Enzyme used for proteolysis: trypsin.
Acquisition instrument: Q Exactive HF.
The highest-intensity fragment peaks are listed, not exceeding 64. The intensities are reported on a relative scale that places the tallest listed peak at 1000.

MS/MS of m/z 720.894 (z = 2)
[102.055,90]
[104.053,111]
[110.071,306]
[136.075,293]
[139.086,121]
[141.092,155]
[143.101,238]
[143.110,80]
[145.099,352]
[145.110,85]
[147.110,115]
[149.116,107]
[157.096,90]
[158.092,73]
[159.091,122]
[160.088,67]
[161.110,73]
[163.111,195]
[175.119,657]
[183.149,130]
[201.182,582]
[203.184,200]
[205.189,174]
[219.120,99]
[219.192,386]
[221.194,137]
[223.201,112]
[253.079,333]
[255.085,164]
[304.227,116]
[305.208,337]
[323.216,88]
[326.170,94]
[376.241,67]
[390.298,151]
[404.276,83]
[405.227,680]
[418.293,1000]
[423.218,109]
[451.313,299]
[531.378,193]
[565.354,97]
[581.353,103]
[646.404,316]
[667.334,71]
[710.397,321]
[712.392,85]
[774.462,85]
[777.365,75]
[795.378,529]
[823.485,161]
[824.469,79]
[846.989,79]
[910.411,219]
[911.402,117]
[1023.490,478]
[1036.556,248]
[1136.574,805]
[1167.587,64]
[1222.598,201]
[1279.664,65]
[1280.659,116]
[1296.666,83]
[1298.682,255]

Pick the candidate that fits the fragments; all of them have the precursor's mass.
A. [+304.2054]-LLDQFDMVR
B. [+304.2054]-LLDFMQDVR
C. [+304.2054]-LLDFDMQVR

A, peptide [+304.2054]-LLDQFDMVR. Matching the b and y ions to the spectrum gives 11 for A, 8 for B and 8 for C.

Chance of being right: 0.99
Annotated peaks: 418.293 -> b1; 405.227 -> y3; 175.119 -> y1; 795.378 -> y6; 1023.490 -> y8; 646.404 -> b3; 1036.556 -> b6; 910.411 -> y7; 531.378 -> b2; 390.298 -> a1; 104.053 -> immonium M; 774.462 -> b4; 777.365 -> y6-H2O; 158.092 -> y1-NH3; 1167.587 -> b7